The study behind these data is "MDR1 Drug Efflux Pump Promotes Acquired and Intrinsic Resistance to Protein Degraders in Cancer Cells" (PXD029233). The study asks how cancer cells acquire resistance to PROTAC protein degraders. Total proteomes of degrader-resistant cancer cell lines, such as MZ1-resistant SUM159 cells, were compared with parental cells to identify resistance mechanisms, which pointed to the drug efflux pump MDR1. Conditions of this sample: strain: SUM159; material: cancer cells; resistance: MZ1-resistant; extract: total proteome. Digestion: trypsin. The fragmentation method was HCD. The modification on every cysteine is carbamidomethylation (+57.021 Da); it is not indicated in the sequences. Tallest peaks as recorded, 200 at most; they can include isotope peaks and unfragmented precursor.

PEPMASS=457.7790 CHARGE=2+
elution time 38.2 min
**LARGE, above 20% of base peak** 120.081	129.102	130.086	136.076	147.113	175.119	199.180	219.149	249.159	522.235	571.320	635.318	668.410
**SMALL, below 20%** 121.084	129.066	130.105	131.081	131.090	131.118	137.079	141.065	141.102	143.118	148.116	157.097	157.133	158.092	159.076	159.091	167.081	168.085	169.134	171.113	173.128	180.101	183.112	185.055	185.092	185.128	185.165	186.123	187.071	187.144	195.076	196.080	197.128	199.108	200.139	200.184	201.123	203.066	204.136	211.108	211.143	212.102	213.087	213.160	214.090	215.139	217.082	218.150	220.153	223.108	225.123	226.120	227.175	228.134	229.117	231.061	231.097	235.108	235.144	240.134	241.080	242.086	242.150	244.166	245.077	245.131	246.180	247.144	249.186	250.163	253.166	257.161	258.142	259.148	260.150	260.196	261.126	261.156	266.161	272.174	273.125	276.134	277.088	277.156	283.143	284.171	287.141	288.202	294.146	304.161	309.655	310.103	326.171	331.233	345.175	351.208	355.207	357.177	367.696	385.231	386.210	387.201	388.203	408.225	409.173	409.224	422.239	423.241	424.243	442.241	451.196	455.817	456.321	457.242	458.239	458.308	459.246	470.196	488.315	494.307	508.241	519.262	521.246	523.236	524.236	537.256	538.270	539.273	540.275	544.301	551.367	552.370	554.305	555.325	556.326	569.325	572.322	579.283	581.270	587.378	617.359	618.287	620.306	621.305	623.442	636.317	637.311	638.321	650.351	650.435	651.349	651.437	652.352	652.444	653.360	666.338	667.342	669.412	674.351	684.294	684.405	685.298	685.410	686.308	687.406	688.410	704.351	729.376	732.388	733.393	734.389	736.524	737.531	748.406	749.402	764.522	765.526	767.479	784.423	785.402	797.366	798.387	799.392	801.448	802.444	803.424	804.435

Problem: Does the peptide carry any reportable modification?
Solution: No, none.

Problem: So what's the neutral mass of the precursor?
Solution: 913.543 Da, found by subtracting 1.00728 from the m/z and multiplying the difference by 2.

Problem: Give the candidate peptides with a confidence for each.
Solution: FVILSAHK
Assignment confidence: 99%

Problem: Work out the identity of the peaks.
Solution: 120.081 [F immonium], 121.084 [F immonium isotope], 129.102 [y1-H2O+], 130.086 [y1-NH3+], 130.105 [y1-H2O+ isotope], 131.090 [y1-NH3+ isotope], 147.113 [y1+], 148.116 [y1+ isotope], 219.149 [a2+], 220.153 [a2+ isotope], 247.144 [b2+], 266.161 [y2-H2O+], 284.171 [y2+], 355.207 [y3+], 442.241 [y4+], 555.325 [y5+], 556.326 [y5+ isotope], 668.410 [y6+], 669.412 [y6+ isotope], 767.479 [y7+]